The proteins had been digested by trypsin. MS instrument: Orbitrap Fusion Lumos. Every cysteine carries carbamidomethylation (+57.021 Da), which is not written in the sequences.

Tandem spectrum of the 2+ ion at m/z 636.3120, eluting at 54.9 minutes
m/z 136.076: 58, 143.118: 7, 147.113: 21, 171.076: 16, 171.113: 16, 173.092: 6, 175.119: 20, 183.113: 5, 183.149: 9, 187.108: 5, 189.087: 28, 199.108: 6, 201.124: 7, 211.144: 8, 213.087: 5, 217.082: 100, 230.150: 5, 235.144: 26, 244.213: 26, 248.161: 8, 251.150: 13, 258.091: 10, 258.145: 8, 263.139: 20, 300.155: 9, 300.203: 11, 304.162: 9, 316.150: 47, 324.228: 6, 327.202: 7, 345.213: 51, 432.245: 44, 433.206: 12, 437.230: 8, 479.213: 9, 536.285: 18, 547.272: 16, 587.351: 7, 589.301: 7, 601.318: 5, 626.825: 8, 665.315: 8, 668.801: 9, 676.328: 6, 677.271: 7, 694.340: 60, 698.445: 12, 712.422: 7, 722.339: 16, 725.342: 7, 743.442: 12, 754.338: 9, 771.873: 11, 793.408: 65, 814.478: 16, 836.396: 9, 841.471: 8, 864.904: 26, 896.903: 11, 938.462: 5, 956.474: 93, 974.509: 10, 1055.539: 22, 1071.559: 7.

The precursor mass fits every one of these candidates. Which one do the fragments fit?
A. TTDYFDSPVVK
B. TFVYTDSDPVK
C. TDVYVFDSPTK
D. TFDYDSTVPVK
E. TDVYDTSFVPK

C, that is, TDVYVFDSPTK. b and y ions matched: 1 for A, 1 for B, 12 for C, 1 for D and 7 for E.

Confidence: 99%
Interpreted peaks: 136.076: immonium Y; 147.113: y1; 171.113: internal PT-CO; 189.087: a2; 199.108: internal PT; 217.082: b2; 230.150: y2-H2O; 235.144: internal VY-CO; 248.161: y2; 263.139: internal VY; 316.150: b3; 327.202: y3-H2O; 345.213: y3; 432.245: y4; 479.213: b4; 547.272: y5; 676.328: y6-H2O; 694.340: y6; 793.408: y7; 938.462: y8-H2O; 956.474: y8; 1055.539: y9